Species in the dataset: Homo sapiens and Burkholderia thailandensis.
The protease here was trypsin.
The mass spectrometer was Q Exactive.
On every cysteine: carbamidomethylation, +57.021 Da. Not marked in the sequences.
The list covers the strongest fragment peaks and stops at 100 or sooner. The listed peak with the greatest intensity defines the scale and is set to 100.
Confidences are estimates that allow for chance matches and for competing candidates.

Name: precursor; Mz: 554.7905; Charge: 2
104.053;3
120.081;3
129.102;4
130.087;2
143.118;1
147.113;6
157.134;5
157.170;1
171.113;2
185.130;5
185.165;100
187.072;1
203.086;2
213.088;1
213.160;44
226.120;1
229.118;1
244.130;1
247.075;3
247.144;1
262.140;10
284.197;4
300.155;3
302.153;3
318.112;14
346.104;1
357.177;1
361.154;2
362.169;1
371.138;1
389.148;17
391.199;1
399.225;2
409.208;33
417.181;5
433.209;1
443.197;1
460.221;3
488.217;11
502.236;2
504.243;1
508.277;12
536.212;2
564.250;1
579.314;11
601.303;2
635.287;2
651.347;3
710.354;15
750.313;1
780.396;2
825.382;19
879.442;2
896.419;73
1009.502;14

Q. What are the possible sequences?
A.
  VLADMAVFDK (confidence 99%)

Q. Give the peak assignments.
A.
147.113: y1
262.140: y2
409.208: y3
508.277: y4
579.314: y5
710.354: y6
825.382: y7
896.419: y8
1009.502: y9
213.160: b2
284.197: b3
399.225: b4
601.303: b6
129.102: y1-H2O
130.087: y1-NH3
244.130: y2-H2O
391.199: y3-H2O
185.165: a2
143.118: internal AV-CO
157.134: internal LA-CO
171.113: internal AV
185.130: internal LA
187.072: internal AD
203.086: internal MA
247.075: internal DM
247.144: internal VF
300.155: internal LAD
302.153: internal MAV
318.112: internal ADM
362.169: internal VFD
389.148: internal ADMA
417.181: internal DMAV
433.209: internal AVFD
104.053: immonium M
120.081: immonium F